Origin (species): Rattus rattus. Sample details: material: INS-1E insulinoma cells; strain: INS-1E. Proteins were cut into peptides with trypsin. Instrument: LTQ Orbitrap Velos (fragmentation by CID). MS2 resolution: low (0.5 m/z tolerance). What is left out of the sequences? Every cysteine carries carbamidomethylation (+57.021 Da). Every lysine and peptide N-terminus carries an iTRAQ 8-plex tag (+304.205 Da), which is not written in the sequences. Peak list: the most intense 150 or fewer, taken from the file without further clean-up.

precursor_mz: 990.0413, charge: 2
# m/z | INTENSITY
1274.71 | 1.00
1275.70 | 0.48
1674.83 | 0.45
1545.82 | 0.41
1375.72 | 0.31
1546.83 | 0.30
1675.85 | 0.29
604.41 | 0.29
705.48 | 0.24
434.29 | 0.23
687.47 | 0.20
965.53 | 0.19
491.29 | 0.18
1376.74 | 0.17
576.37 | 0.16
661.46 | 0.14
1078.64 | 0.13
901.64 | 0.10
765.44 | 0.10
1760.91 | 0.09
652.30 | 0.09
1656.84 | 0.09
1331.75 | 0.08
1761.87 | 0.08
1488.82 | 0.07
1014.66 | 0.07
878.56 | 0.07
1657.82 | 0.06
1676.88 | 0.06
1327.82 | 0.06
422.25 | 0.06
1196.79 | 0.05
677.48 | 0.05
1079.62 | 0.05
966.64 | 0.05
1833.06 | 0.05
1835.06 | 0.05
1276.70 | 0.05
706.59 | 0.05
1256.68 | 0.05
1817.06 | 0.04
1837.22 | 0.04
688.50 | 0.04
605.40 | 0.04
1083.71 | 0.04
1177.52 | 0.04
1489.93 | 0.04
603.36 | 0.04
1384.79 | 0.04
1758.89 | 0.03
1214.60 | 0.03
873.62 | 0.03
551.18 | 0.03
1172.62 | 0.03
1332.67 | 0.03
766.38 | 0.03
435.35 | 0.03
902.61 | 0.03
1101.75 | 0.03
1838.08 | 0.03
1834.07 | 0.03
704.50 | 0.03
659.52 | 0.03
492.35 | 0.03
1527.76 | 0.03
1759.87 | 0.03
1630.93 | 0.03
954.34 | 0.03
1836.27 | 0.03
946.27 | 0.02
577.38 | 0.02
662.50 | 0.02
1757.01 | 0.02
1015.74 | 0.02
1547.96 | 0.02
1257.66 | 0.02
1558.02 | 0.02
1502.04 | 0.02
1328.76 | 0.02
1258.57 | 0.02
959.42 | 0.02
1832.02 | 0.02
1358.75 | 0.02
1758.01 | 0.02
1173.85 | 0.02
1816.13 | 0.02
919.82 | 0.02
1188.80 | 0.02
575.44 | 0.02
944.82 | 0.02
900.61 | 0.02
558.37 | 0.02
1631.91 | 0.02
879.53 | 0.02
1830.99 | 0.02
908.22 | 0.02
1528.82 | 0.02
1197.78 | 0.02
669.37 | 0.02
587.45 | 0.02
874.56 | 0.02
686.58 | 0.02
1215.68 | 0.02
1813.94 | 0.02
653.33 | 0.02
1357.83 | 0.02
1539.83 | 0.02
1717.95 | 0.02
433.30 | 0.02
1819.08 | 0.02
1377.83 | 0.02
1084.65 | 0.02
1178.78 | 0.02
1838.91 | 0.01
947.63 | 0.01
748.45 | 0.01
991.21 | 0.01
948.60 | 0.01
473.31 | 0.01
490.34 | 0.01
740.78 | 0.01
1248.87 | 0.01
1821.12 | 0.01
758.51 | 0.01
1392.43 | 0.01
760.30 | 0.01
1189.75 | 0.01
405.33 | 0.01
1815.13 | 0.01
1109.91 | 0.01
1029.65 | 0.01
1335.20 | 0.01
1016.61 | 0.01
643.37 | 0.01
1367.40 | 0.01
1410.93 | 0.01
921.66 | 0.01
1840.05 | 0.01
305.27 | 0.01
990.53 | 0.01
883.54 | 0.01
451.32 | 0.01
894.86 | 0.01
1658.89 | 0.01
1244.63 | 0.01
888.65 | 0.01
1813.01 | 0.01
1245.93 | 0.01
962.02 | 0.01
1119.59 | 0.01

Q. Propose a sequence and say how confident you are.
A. EGLTPVLSLLTECSR
Confidence: 99%
Lower-ranked matches: -

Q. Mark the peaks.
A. [(422.25, "y3+"), (551.18, "y4+"), (652.30, "y5+"), (765.44, "y6+"), (878.56, "y7+"), (965.53, "y8+"), (1078.64, "y9+"), (1274.71, "y11+"), (1375.72, "y12+"), (1488.82, "y13+"), (1545.82, "y14+"), (434.29, "b1+"), (491.29, "b2+"), (604.41, "b3+"), (705.48, "b4+"), (901.64, "b6+"), (1014.66, "b7+"), (1101.75, "b8+"), (1327.82, "b10+"), (1558.02, "b12+"), (1256.68, "y11-H2O+"), (1358.75, "y12-NH3+"), (1527.76, "y14-H2O+"), (687.47, "b4-H2O+"), (1083.71, "b8-H2O+"), (1196.79, "b9-H2O+"), (576.37, "a3+"), (677.48, "a4+"), (873.62, "a6+"), (435.35, "b1+ isotope"), (492.35, "b2+ isotope"), (605.40, "b3+ isotope"), (653.33, "y5+ isotope"), (706.59, "b4+ isotope"), (766.38, "y6+ isotope"), (879.53, "y7+ isotope"), (902.61, "b6+ isotope"), (966.64, "y8+ isotope"), (1015.74, "b7+ isotope"), (1079.62, "y9+ isotope"), (1084.65, "b8-H2O+ isotope"), (1197.78, "b9-H2O+ isotope"), (1275.70, "y11+ isotope"), (1328.76, "b10+ isotope"), (1376.74, "y12+ isotope"), (1489.93, "y13+ isotope"), (1546.83, "y14+ isotope")]